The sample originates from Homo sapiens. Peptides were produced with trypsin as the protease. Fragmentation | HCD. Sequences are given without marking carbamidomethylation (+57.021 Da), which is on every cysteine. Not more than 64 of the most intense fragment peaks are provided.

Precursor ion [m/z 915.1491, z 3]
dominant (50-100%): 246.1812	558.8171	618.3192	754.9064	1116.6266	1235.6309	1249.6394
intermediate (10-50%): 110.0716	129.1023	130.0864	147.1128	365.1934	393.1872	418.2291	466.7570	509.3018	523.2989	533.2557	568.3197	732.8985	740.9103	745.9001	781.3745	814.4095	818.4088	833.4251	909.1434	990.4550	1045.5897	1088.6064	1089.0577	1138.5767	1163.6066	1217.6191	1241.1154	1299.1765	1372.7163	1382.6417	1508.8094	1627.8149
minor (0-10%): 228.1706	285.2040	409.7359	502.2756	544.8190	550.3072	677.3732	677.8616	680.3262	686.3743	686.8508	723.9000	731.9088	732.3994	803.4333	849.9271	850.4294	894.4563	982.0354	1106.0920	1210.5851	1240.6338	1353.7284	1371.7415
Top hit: RKPADLHNLAPGTHPPFLTFN(+0.98)GDVK (confident, 99%)
Calculated mass: 2742.4242 Da
Intensity explained: 85%
Bonds covered: 16 of 24
Precursor neutral mass: 2742.425 Da
Peak assignments: imm H (110.0716), y1-H2O+ (129.1023), y1-NH3+ (130.0864), y1+ (147.1128), y2-H2O+ (228.1706), y2+ (246.1812), b2+ (285.2040), internal LHN (365.1934), internal PGTH (393.1872), b7++ (409.7359), y4+ (418.2291), b8++ (466.7570), b9++ (523.2989), y5+ (533.2557), b5-H2O+ (550.3072), b10++ (558.8171), b5+ (568.3197), y11++ (618.3192), b13-H2O++ (677.3732), b13-NH3++ (677.8616), y6+ (680.3262), b13++ (686.3743), y12++ (686.8508), b14-H2O++ (745.9001), b14++ (754.9064), y7+ (781.3745), b15++ (803.4333), y15++ (814.4095), y16++ (849.9271), y16++ isotope (850.4294), y8+ (894.4563), prec-H2O+++ (909.1434), b18++ (982.0354), b9+ (1045.5897), b20++ (1106.0920), b10+ (1116.6266), y10+ (1138.5767), b21++ (1163.6066), y11-H2O+ (1217.6191), y11+ (1235.6309), b23-H2O++ (1240.6338), b23-NH3++ (1241.1154), b23++ (1249.6394), b24++ (1299.1765), b13-H2O+ (1353.7284), b13+ (1371.7415), b14+ (1508.8094), y15+ (1627.8149)